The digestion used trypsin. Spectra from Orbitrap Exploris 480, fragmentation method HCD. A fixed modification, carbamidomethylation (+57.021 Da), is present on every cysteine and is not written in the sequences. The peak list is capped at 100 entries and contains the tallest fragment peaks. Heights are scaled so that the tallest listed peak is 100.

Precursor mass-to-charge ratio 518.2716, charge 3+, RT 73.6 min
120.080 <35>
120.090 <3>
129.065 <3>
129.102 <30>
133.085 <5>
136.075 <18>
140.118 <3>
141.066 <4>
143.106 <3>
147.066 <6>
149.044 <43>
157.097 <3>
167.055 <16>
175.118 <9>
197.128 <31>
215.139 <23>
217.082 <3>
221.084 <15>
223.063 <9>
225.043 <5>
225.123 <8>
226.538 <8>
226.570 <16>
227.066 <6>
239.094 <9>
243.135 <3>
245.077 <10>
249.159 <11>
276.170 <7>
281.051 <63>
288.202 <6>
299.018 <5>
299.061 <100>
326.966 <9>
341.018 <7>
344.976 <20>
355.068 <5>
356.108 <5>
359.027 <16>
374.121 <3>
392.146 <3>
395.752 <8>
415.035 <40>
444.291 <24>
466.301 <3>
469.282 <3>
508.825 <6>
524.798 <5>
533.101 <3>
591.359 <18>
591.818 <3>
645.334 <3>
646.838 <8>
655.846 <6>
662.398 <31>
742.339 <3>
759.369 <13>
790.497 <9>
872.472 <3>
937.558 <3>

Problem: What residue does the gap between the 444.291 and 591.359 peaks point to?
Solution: Peak-to-peak difference 147.068; matches phenylalanine (F), residue mass 147.068.

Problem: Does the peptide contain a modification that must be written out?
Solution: No modification to report.

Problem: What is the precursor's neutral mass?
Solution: 1551.793 Da [(m/z − 1.00728) × 3].

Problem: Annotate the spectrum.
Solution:
| m/z | ion |
|---|---|
| 175.118 | y1 |
| 288.202 | y2 |
| 444.291 | y4 |
| 591.359 | y5 |
| 662.398 | y6 |
| 790.497 | y7 |
| 395.752 | y7(2+) |
| 937.558 | y8 |
| 469.282 | y8(2+) |
| 655.846 | y11(2+) |
| 243.135 | b2 |
| 524.798 | y9-H2O(2+) |
| 646.838 | y11-H2O(2+) |
| 225.123 | b2-H2O |
| 215.139 | a2 |
| 356.108 | EDE-H2O internal |
| 374.121 | EDE internal |
| 392.146 | DEF internal |
| 120.080 | Imm-F |

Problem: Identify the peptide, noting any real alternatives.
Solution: ELEDEFKAFGVLR
How sure: very high
Not ruled out: none close

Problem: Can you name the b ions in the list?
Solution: b2.

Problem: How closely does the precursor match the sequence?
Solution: The deviation from the calculated m/z of 518.2717 is -0.2 ppm.

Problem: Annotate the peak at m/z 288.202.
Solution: m/z 288.202 represents y2, namely the last 2 residues (LR), charge 1+.